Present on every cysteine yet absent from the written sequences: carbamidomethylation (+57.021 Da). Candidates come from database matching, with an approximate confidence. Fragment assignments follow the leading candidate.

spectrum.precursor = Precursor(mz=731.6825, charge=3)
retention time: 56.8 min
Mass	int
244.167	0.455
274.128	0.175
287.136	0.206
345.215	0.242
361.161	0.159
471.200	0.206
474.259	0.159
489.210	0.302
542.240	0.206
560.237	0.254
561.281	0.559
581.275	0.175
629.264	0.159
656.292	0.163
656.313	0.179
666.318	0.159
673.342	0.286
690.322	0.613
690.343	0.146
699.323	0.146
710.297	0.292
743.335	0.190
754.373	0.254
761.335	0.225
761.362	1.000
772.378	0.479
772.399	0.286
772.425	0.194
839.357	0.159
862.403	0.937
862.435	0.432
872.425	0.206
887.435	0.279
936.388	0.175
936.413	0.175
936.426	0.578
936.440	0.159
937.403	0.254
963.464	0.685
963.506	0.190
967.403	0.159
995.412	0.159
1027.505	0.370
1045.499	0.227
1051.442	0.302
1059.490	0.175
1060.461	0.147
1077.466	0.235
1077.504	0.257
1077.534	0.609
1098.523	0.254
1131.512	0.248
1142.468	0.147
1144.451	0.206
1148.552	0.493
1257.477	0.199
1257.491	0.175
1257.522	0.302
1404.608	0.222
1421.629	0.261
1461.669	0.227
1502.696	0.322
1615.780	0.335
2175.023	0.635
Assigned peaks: {"y2": 244.167, "int ASQ": 287.136, "y3": 345.215, "b4": 361.161, "b5-H2O": 471.200, "y4": 474.259, "b5": 489.210, "b6-H2O": 542.240, "y5": 561.281, "b7-NH3": 656.313, "b7": 673.342, "y6": 690.322, "y7": 761.362, "b8": 772.399, "y8": 862.403, "b9": 887.435, "y9": 963.464, "b11-H2O": 1027.505, "b11": 1045.499, "y10-H2O": 1059.490, "y10-NH3": 1060.461, "y10": 1077.504, "b12-H2O": 1098.523, "y11-NH3": 1131.512, "y11": 1148.552, "y14-NH3": 1404.608, "y14": 1421.629, "y15-H2O": 1502.696, "y16-H2O": 1615.780}
Best candidate: MAASQALVDGTANTTAESETPK, probability 0.99
Chemical formula: C89H149N25O37S
Calculated monoisotopic mass: 2192.0267 Da
Precursor error: -0.5 ppm
Protein: Lysosomal dipeptide transporter MFSD1 (D915_008350, A0A4E0R3Q8)
Protein positions: 280-301
Organism: Fasciola hepatica
Observed mass: 2192.026 Da
Order not fixed by the main ion series: M1-S4, A6-L7, G10-T11, P21-K22

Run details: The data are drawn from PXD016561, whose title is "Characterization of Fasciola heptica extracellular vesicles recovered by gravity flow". Species of origin: Fasciola hepatica. The study characterises the protein cargo of extracellular vesicles released in vitro by adult Fasciola hepatica and isolated by a gravity flow dialysis method, comparing it with vesicles from differential centrifugation, and tests their immunomodulatory effects on murine dendritic cells. The deposited data are a shotgun proteomics identification of the gravity-flow vesicles. The peptides result from digestion with trypsin.